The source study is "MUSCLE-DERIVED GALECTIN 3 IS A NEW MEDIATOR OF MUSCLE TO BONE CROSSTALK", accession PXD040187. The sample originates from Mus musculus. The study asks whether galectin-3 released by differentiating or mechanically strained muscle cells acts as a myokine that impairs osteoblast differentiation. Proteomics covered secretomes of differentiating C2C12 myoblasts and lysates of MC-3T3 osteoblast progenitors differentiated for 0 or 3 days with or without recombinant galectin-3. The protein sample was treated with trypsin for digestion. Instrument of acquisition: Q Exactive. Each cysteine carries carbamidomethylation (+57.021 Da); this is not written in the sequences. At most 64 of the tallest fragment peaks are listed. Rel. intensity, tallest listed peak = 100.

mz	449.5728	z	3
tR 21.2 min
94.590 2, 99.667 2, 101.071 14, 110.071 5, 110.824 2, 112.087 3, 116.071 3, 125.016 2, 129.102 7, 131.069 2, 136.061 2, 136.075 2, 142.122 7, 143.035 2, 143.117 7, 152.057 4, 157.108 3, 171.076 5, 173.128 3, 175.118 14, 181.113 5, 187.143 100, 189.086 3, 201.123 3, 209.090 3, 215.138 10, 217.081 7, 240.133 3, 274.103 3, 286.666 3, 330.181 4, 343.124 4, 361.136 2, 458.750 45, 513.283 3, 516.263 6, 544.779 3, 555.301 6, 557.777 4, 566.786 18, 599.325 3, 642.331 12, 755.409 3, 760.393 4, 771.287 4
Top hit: TITDGSLSGPSRR (high, 99%)
Modifications: none | Calculated monoisotopic mass: 1345.6950 Da | Mass error: +1.2 ppm | Explained intensity: 72% | Bond coverage: 6 of 12 | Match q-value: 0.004 | From protein: Caldesmon 1 (Cald1, E9QA15) | Position in protein: 124-136 | Taxon: Mus musculus | Precursor neutral mass: 1345.697 Da
Ion assignments: 112.09 [imm(R-NH3)] | 157.11 [y1-H2O] | 173.13 [internal SL-CO] | 175.12 [y1] | 187.14 [a2] | 189.09 [internal TD-CO] | 201.12 [internal SL] | 215.14 [b2] | 217.08 [internal TD] | 274.10 [internal TDG] | 286.67 [y5(2+)] | 330.18 [y6(2+)] | 361.14 [internal TDGS] | 458.75 [y9(2+)] | 516.26 [y10(2+)] | 555.30 [y5-NH3] | 557.78 [y11-H2O(2+)] | 566.79 [y11(2+)] | 642.33 [y6-NH3] | 755.41 [y7-NH3]